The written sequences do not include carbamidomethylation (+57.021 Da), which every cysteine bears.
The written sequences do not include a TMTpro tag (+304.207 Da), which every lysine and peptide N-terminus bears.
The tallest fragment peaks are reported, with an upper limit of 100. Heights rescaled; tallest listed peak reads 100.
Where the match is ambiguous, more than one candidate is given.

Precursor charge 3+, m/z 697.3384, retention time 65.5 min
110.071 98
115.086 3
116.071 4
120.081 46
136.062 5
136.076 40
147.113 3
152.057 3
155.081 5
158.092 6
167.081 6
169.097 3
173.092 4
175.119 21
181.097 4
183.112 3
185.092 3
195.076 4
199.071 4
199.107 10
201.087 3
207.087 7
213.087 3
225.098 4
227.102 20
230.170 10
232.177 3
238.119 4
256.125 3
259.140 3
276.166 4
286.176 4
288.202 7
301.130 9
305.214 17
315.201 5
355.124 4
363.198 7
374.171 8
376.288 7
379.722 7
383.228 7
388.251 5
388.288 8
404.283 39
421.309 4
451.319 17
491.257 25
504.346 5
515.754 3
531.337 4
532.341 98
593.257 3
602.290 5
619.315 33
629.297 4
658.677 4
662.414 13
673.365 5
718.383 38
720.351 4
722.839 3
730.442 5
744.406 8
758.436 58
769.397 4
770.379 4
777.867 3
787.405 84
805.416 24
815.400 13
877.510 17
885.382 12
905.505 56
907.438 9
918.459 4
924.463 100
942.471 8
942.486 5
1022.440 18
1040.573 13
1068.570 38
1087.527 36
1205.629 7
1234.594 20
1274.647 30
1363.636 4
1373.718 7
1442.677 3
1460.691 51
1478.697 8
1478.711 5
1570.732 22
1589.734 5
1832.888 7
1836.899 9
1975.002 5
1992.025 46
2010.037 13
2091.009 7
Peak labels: y1 +R at 175.119, y2 +T at 276.166, y3 +S at 363.198, y5 +GA at 491.257, y6 +Q at 619.315, y7 +V at 718.383, y8 +S[Phospho] at 885.382, y9 +H at 1022.440, y10++ +Y at 593.257, b1 +V at 404.283, b2 +Q at 532.341, b4 +PE at 758.436, b5 +F at 905.505, b6 +Y at 1068.570, b7 +H at 1205.629, y1-NH3 at 158.092, y2-NH3 at 259.140, y6-NH3 at 602.290, y8-H3PO4 at 787.405, y9-H3PO4 at 924.463, y10-H3PO4 at 1087.527, y11-H3PO4 at 1234.594, y12-H3PO4 at 1363.636, y13-H3PO4 at 1460.691, b8-H3PO4 at 1274.647, b9-H3PO4 at 1373.718, a1 at 376.288, a2 at 504.346, a4 at 730.442, a5 at 877.510, a6 at 1040.573, int(PE-CO) at 199.107, int(PE) at 227.102, int(YH) at 301.130, int(PEF) at 374.171, immonium H at 110.071, immonium F at 120.081, immonium Y at 136.076, whole tag at 305.214
Interpretation: VQPEFYHS[Phospho]VQGASTR
Reliability: firm
PTMs: phosphorylation on S8
Elemental formula: C83[13C]7H138N23[15N]2O30P
Calculated monoisotopic mass: 2088.9955 Da
Precursor error: -1.0 ppm
Explained intensity: 73%
Bonds covered: 12 of 14
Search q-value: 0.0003
Source protein: Dystonin (Dst, A0A8I5ZQD4)
Location: 123-137
Taxon: Rattus norvegicus

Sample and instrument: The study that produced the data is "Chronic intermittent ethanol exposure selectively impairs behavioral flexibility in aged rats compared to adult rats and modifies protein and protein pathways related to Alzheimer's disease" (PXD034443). Source organism: Rattus norvegicus. Sample details: material: hippocampus; time: young adult (8 weeks old at start); extract: phosphopeptide enrichment; tmt mix: ethanol gavage and water gavage rats; fraction: 3. Enzymatic digestion was performed using trypsin. Acquisition was done on Q Exactive HF.